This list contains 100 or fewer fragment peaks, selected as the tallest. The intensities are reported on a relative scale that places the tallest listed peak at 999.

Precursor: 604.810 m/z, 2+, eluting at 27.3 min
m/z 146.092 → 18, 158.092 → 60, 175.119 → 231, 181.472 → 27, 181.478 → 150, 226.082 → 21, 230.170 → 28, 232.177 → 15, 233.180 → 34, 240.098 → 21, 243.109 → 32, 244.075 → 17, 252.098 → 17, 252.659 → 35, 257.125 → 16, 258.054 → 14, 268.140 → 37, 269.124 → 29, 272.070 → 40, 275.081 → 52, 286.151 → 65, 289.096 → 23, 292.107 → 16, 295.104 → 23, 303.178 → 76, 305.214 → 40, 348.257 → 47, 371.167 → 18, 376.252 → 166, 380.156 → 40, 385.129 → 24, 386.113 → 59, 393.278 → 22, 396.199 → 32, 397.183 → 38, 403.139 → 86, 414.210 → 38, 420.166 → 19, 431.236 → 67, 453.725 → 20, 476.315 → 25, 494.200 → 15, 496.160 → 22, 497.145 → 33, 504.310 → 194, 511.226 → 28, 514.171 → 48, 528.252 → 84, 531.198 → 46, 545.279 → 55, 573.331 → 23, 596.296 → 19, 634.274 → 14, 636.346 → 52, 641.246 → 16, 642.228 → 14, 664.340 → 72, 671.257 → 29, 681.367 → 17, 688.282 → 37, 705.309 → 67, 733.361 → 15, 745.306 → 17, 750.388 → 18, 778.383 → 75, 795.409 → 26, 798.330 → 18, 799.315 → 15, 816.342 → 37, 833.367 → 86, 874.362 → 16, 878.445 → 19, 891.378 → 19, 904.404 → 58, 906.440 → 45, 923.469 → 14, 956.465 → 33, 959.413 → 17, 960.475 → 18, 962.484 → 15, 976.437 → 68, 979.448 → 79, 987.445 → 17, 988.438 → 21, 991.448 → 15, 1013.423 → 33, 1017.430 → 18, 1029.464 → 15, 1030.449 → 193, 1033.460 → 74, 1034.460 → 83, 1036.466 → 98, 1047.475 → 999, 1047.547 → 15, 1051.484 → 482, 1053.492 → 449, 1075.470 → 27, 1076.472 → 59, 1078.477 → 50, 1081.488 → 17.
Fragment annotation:
- y1-17, 158.092
- y1, 175.119
- y2-17, 286.151
- y2, 303.178
- cleaved tag, 305.214
- a1, 348.257
- internal NQQ, 371.167
- b1, 376.252
- internal QC(+57.02)N, 403.139
- y3-17, 414.210
- y3, 431.236
- a2, 476.315
- b2, 504.310
- y4-17, 528.252
- internal QC(+57.02)NQ, 531.198
- y4, 545.279
- prec-17^2, 596.296
- a3, 636.346
- b3, 664.340
- y5-17, 688.282
- y5, 705.309
- a4, 750.388
- b4, 778.383
- y6-17, 816.342
- y6, 833.367
- a5, 878.445
- b5, 906.440
Interpretation: (+304.21)-AQC(+57.02)NQQR 0.99
PTMs: a TMTpro tag on the N-terminus and carbamidomethylation on C3 | Intensity explained: 30% | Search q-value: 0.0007 | Protein: Agrin (Agrn, A2ASQ1)

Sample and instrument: Organisms in this study: Homo sapiens and Mus musculus. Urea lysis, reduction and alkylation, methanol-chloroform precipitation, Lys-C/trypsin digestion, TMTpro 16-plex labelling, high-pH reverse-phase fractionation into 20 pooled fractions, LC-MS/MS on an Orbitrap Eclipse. Experimental condition: run type: fraction series; material: hippocampus; tmt channels: wild type and Crbn knockout mice (4 each); fraction: 14. Protein digestion was performed with trypsin. Precursors were fragmented using HCD; instrument: Orbitrap Eclipse.